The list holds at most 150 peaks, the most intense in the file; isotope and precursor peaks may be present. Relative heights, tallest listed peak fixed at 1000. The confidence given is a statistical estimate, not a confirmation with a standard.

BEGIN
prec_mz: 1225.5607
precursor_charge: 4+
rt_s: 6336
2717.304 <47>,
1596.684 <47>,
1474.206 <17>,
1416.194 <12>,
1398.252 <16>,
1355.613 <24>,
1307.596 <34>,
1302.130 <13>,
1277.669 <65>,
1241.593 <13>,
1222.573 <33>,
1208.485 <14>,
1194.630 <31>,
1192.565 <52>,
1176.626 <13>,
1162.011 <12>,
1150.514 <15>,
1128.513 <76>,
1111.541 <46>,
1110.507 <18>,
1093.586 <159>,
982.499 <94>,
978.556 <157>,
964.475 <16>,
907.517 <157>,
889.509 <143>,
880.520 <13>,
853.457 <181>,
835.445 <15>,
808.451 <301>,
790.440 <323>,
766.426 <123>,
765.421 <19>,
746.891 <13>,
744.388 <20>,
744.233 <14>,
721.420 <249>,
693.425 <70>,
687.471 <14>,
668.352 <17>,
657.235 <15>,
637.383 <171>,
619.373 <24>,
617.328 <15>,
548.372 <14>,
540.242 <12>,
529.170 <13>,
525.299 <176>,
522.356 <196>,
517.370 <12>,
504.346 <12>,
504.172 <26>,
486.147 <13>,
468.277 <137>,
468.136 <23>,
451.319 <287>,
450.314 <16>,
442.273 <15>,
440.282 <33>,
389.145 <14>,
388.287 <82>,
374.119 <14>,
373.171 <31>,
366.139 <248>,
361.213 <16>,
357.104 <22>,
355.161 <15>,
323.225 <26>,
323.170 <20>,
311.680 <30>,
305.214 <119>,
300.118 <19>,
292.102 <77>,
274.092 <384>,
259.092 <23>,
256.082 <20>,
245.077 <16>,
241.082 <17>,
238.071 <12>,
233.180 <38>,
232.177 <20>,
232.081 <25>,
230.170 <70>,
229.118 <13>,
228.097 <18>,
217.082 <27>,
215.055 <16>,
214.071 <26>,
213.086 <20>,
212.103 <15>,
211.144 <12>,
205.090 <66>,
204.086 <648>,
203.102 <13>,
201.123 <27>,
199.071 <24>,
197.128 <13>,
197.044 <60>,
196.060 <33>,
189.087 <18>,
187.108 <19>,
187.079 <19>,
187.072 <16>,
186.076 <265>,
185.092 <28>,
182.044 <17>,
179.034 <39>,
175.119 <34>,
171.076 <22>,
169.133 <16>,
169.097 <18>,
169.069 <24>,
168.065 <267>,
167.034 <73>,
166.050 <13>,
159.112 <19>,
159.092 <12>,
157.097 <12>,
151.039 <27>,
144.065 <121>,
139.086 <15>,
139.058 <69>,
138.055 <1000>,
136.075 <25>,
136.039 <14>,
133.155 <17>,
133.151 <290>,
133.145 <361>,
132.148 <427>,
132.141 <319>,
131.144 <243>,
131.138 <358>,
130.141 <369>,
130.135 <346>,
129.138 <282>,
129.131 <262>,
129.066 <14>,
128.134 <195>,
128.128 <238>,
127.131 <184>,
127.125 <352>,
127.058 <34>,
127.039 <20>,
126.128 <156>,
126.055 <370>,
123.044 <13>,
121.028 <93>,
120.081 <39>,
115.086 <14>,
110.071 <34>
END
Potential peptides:
- [TMTpro]-YGPVSVADTTGSGAADAK[TMTpro]DDDDIDLFGS[Phospho]DDEEESEDAK[TMTpro] (high)
PTMs: a TMTpro tag on the N-terminus, a TMTpro tag on K18, phosphorylation on S28 and a TMTpro tag on K38
Monoisotopic mass: 4898.2124 Da
Cleavages seen: 17 of 37
From protein: Elongation factor 1-beta (Eef1b2, A6IPG1)
Location: 79-116
Organism: Rattus norvegicus
Order not fixed by the main ion series: P3-V4, T10-D22, I23-D29, D30-E31
Identified fragments: 120.08 (imm(F)) | 126.13 (tag reporter) | 127.13 (tag reporter) | 127.13 (tag reporter) | 128.13 (tag reporter) | 128.13 (tag reporter) | 129.07 (int(GA)) | 129.13 (tag reporter) | 129.14 (tag reporter) | 130.14 (tag reporter) | 130.14 (tag reporter) | 131.14 (tag reporter) | 131.14 (tag reporter) | 132.14 (tag reporter) | 132.15 (tag reporter) | 133.15 (tag reporter) | 133.15 (tag reporter) | 133.16 (tag reporter) | 136.08 (imm(Y)) | 159.11 (int(VS-CO)) | 169.10 (int(VS-H2O)) | 169.13 (int(PV-CO)) | 185.09 (int(TT-H2O)) | 187.07 (int(AD)) | 187.11 (int(VS)) | 189.09 (int(DT-CO)) | 197.13 (int(PV)) | 199.07 (int(DT-H2O)) | 201.12 (int(DI-CO)) | 203.10 (int(TT)) | 217.08 (int(DT)) | 229.12 (int(DI)) | 241.08 (int(EE-H2O)) | 245.08 (int(DE)) | 259.09 (int(EE)) | 305.21 (intact tag) | 373.17 (int(SVAD)) | 374.12 (int(DEE)) | 440.28 (a_1) | 451.32 (y_1) | 468.28 (b_1) | 504.35 (y_2-H2O) | 522.36 (y_2) | 525.30 (b_2) | 619.37 (y_3-H2O) | 637.38 (y_3) | 693.43 (a_4) | 721.42 (b_4) | 766.43 (y_4) | 790.44 (b_5-H2O) | 808.45 (b_5) | 835.45 (y_5-H2O) | 853.46 (y_5) | 889.51 (b_6-H2O) | 907.52 (b_6) | 978.56 (b_7) | 982.50 (y_6) | 1093.59 (b_8) | 1111.54 (y_7) | 1176.63 (b_9-H2O) | 1194.63 (b_9) | 1222.57 (y_8-H2O) | 1277.67 (b_10-H2O) | 1355.61 (y_9) | 1596.68 (y_12-H3PO4) | 2717.30 (b_22)

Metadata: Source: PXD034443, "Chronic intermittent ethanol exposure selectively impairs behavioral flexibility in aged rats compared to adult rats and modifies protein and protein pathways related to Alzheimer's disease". The sample was prepared from Rattus norvegicus. Sample details: material: hippocampus; time: aged (70 weeks old at start); extract: phosphopeptide enrichment; tmt mix: ethanol gavage and water gavage rats; fraction: 4. Digest: trypsin. Analysis was carried out on Q Exactive HF.